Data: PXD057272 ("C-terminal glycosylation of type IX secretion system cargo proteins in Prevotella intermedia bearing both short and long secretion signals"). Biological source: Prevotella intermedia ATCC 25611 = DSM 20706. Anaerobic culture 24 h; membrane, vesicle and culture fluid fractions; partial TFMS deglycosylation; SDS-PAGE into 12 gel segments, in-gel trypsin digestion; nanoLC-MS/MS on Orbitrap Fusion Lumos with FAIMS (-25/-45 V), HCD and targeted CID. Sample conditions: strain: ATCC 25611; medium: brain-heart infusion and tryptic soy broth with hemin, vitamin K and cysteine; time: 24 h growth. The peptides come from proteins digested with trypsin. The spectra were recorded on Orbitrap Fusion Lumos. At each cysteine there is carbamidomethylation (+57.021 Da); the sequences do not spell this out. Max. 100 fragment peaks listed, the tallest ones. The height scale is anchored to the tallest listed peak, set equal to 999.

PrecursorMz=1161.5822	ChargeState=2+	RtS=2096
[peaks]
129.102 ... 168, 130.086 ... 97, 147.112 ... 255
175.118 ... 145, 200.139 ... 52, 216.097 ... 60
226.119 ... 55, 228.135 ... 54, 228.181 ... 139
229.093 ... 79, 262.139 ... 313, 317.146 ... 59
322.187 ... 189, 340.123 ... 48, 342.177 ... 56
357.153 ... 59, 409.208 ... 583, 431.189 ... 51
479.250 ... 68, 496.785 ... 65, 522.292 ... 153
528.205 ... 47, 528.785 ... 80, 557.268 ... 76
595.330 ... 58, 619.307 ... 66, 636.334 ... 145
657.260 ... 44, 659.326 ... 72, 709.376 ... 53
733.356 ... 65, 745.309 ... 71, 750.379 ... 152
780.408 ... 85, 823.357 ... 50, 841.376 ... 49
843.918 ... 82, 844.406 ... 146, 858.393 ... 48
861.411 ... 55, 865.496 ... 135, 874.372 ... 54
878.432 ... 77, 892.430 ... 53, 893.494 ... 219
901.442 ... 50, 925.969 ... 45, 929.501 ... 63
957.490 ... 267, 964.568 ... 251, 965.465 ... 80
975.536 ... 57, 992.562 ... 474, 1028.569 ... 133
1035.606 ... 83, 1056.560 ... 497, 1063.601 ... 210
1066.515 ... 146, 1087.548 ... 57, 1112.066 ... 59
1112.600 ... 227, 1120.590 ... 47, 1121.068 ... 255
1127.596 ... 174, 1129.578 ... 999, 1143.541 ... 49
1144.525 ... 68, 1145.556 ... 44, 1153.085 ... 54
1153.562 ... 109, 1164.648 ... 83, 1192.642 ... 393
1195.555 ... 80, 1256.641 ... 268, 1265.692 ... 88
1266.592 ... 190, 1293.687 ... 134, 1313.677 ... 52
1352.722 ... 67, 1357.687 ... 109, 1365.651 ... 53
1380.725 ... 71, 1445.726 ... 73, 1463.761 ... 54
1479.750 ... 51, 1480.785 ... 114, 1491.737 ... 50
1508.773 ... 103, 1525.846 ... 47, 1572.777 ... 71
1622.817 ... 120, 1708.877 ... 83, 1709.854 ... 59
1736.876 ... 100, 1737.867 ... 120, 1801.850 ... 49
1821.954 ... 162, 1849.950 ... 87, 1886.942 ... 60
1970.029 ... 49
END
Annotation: 147.112 (y(1) +K); 262.139 (y(2) +D); 409.208 (y(3) +F); 522.292 (y(4) +I); 636.334 (y(5) +N); 750.379 (y(6) +N); 878.432 (y(7) +Q); 965.465 (y(8) +S); 1066.515 (y(9) +T); 1195.555 (y(10) +E); 1266.592 (y(11) +A); 1365.651 (y(12) +V); 659.326 (b(6)); 844.406 (b(8) +NA); 957.490 (b(9) +L); 1056.560 (b(10) +V); 528.785 (b(10)^2); 1127.596 (b(11) +A); 1256.641 (b(12) +E); 1357.687 (b(13) +T); 1572.777 (b(15) +SQ); 843.918 (b(16)^2 +N); 129.102 (y(1)-18); 130.086 (y(1)-17); 619.307 (y(5)-17); 733.356 (y(6)-17); 861.411 (y(7)-17); 595.330 (b(6)-64); 709.376 (b(7)-64); 780.408 (b(8)-64); 893.494 (b(9)-64); 992.562 (b(10)-64); 1063.601 (b(11)-64); 1192.642 (b(12)-64); 1293.687 (b(13)-64); 1380.725 (b(14)-64); 1508.773 (b(15)-64); 1622.817 (b(16)-64); 892.430 (b(17)-17^2); 1849.950 (b(18)-64); 228.181 (a(2)); 929.501 (a(9)); 1028.569 (a(10)); 1129.578 (precursor-64^2); 317.146 (internal-TSQ); 342.177 (internal-NNI); 357.153 (internal-QNN); 431.189 (internal-TSQN)
Rank 1: RVGM[Oxidation]AQNALVAETSQNNIFDK
Probability correct: 99%
Could also be: none
Mods: oxidation on M4
Molecular formula: C97H160N30O34S
Calculated mass: 2321.1434 Da
Share of listed intensity explained: 66%
Protein match: Phenylalanine--tRNA ligase beta subunit (pheT, A0A2A6EHW7)